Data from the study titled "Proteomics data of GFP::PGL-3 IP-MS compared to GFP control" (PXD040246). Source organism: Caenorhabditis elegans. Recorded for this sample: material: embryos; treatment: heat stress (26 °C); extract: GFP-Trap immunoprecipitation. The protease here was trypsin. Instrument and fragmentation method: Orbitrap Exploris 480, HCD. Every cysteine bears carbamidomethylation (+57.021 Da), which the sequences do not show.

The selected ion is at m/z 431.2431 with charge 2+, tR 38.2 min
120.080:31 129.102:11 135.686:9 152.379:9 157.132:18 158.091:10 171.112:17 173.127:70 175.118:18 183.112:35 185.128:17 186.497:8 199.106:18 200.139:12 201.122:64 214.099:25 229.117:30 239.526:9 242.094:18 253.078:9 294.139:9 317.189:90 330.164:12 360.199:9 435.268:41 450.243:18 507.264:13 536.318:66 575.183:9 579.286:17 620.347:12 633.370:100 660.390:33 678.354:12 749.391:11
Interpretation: LDPTLFR (confidence 90%)
Modifications: none; Chemical formula: C40H64N10O11; Precursor mass error: -4.6 ppm; Share of listed intensity explained: 55%; Bonds covered: 4 of 6; Protein: Putative iroquois-class homeodomain protein irx-1 (irx-1, Q93348); Protein positions: 311-317; Organism: Caenorhabditis elegans
Peak annotations: y1 +R at 175.118, y3 +LF at 435.268, y4 +T at 536.318, y5 +P at 633.370, y5^2+ at 317.189, b2 +LD at 229.117, y1-NH3 at 158.091, a2 at 201.122, internal PT-CO at 171.112, internal PT at 199.106, imm(F) at 120.080